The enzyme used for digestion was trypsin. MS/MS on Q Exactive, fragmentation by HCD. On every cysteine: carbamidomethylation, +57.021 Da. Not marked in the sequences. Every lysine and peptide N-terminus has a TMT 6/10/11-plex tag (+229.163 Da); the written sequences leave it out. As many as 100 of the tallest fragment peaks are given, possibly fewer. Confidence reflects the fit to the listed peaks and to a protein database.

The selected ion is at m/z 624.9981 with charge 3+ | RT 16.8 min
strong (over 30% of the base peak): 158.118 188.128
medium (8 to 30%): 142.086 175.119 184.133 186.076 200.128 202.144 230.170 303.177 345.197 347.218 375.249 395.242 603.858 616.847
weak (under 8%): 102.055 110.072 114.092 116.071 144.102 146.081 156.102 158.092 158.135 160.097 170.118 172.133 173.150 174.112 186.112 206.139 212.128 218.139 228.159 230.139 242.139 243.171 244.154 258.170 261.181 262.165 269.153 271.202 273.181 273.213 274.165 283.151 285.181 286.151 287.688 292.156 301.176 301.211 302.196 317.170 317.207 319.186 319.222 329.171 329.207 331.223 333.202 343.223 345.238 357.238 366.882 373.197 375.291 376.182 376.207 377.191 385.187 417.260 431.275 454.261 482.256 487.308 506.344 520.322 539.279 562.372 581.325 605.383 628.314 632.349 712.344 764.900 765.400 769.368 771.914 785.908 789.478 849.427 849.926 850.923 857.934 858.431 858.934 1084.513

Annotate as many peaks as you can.
175.119 y1 +R, 303.177 y2 +Q, 789.478 y4 +KE, 395.242 y4²⁺, 581.325 y8²⁺, 764.900 y11²⁺ +HTE, 345.197 b1 +D, 482.256 b2 +H, 292.156 b3²⁺ +T, 712.344 b4 +E, 769.368 b5 +G, 385.187 b5²⁺, 1084.513 b8 +LSD, 785.908 b10²⁺ +KE, 158.092 y1-NH3, 286.151 y2-NH3, 283.151 b3-H2O²⁺, 376.182 b5-H2O²⁺, 454.261 a2, 102.055 imm. E, 110.072 imm. H, 230.170 cleaved tag, 765.400 y11²⁺ M+1

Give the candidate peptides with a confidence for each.
DHTEGLSDKEQR
Match confidence: almost certain

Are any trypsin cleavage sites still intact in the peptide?
Missed sites: 1, after K9.

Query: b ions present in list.
b1, b2, b3, b4, b5, b8 and b10.

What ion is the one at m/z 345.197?
Ion: b1. m/z: 345.197. Corresponds to the first residue (D), charge 1+.